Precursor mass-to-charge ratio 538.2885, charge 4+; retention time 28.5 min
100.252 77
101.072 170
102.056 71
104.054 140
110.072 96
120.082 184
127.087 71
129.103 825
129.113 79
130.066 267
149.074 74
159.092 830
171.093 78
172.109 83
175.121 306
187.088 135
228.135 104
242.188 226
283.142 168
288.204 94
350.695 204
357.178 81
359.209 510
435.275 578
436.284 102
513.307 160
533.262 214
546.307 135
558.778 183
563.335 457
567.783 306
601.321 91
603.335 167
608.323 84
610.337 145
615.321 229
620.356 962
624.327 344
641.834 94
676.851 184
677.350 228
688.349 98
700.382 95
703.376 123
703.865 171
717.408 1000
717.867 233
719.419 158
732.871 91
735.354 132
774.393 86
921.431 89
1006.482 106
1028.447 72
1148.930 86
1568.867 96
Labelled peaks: 101.07 imm Q, 102.06 imm E, 110.07 imm H, 120.08 imm F, 129.11 imm R, 159.09 imm W, 175.12 y1, 242.19 b2, 283.14 internal APN, 288.20 y2, 350.70 y6-NH3^2, 359.21 y6^2, 435.28 y3, 513.31 b5, 546.31 y4-NH3, 558.78 b11-H2O^2, 563.34 y4, 567.78 b11^2, 603.34 y5-NH3, 615.32 b12-H2O^2, 620.36 y5, 624.33 b12^2, 700.38 y6-NH3, 717.41 y6
Possible peptides: {"LKAEAPNADHSLWPGQFLR": "near certain, 98%"}
Modifications: none | Monoisotopic mass: 2149.1069 Da | Error: +8.4 ppm | Backbone bonds with an ion: 10 of 18 | From protein: Efflux RND transporter periplasmic adaptor subunit (C3Y92_04845, A0A4P6HIG8) | Residues: 266-284

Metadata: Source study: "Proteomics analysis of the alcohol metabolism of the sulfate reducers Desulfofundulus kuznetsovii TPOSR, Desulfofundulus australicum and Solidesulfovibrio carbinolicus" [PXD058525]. Sample details: material: cells; genotype: wild type; treatment: electron donor: ethanol; dose: 20 mM; medium: sulfate basal medium with cobalt and vitamin B12; time: mid-exponential phase. Peptides were generated by digestion with trypsin. The mass spectrometer used was Orbitrap Exploris 480, with HCD as the fragmentation method.